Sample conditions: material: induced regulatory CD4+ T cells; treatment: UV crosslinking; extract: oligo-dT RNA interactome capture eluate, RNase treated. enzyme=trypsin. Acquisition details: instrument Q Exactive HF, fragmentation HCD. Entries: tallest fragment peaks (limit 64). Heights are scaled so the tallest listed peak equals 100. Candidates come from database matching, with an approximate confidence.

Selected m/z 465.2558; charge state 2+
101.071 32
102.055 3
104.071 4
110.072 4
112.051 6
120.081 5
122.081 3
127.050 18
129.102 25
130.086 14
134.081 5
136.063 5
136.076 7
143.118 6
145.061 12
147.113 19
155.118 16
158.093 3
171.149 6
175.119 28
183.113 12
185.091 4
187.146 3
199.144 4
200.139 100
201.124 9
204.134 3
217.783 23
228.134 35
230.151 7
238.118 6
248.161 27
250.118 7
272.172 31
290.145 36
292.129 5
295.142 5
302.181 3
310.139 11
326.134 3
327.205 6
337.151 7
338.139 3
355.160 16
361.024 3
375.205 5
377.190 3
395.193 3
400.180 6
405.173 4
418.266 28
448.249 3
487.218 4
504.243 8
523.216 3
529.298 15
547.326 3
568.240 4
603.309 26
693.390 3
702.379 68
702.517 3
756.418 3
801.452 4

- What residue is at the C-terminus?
  R = arginine.

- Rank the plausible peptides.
  (cam)-AVVVVDDR
How sure: 0.85

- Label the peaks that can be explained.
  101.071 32 a(1)
102.055 3 none
104.071 4 none
110.072 4 none
112.051 6 none
120.081 5 none
122.081 3 none
127.050 18 none
129.102 25 none
130.086 14 none
134.081 5 none
136.063 5 none
136.076 7 none
143.118 6 none
145.061 12 none
147.113 19 none
155.118 16 none
158.093 3 y(1)-NH3
171.149 6 VV-CO internal
175.119 28 y(1)
183.113 12 none
185.091 4 none
187.146 3 none
199.144 4 VV internal
200.139 100 a(2)
201.124 9 none
204.134 3 none
217.783 23 none
228.134 35 b(2)
230.151 7 none
238.118 6 none
248.161 27 none
250.118 7 none
272.172 31 none
290.145 36 y(2)
292.129 5 none
295.142 5 none
302.181 3 none
310.139 11 none
326.134 3 none
327.205 6 b(3)
337.151 7 none
338.139 3 none
355.160 16 none
361.024 3 none
375.205 5 none
377.190 3 none
395.193 3 none
400.180 6 none
405.173 4 y(3)
418.266 28 none
448.249 3 none
487.218 4 y(4)-NH3
504.243 8 y(4)
523.216 3 none
529.298 15 none
547.326 3 none
568.240 4 none
603.309 26 y(5)
693.390 3 none
702.379 68 y(6)
702.517 3 none
756.418 3 none
801.452 4 y(7)